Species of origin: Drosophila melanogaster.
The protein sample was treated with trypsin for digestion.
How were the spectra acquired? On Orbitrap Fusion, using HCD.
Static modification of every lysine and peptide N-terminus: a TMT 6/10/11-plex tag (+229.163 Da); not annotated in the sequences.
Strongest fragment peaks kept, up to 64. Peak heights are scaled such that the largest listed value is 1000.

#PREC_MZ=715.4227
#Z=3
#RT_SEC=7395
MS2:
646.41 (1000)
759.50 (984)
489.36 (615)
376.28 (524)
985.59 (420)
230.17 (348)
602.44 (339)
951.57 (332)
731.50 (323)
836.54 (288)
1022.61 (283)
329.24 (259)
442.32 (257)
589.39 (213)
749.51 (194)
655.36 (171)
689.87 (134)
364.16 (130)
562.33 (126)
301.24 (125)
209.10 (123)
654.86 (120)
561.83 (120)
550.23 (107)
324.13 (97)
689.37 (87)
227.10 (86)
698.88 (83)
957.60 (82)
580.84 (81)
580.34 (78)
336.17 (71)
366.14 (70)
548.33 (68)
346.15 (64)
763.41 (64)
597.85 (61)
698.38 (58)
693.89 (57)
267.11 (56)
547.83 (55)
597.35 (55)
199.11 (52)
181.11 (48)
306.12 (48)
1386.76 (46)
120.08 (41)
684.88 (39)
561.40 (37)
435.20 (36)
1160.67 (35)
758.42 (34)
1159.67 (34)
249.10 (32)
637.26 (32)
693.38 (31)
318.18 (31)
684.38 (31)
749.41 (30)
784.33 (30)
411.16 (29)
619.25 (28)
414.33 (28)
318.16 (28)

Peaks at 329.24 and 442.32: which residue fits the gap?
The spacing comes out at 113.08. That corresponds to leucine or isoleucine (L/I), residue mass 113.08.

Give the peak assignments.
b4+ at 646.41 | b5+ at 759.50 | y2+ at 489.36 | y1+ at 376.28 | b7+ at 985.59 | tag ion at 230.17 | y3+ at 602.44 | y6+ at 951.57 | y4-H2O+ at 731.50 | y5+ at 836.54 | y7+ at 1022.61 | b1+ at 329.24 | b2+ at 442.32 | b3+ at 589.39 | y4+ at 749.51 | b10++ isotope at 655.36 | b11-H2O++ isotope at 689.87 | internal-PEH at 364.16 | b8++ isotope at 562.33 | a1+ at 301.24 | internal-HA at 209.10 | b10++ at 654.86 | b8++ at 561.83 | internal-PEHAD at 550.23 | internal-HAD at 324.13 | b11-H2O++ at 689.37 | internal-PE at 227.10 | b11++ isotope at 698.88 | a7+ at 957.60 | y8++ isotope at 580.84 | y8++ at 580.34 | internal-PEH-H2O at 346.15 | b9++ isotope at 597.85 | b11++ at 698.38 | internal-EH at 267.11 | b9++ at 597.35 | internal-PE-CO at 199.11 | internal-HA-CO at 181.11 | F immonium at 120.08 | y10-H2O++ isotope at 684.88 | a3+ at 561.40 | internal-PEHA at 435.20 | y8+ isotope at 1160.67 | y8+ at 1159.67 | internal-EH-H2O at 249.10 | internal-PEHADS at 637.26 | y10++ at 693.38 | internal-LFG at 318.18 | y10-H2O++ at 684.38 | internal-HADS at 411.16 | a2+ at 414.33

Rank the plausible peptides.
VLFGIPEHADSFILK, probability 99%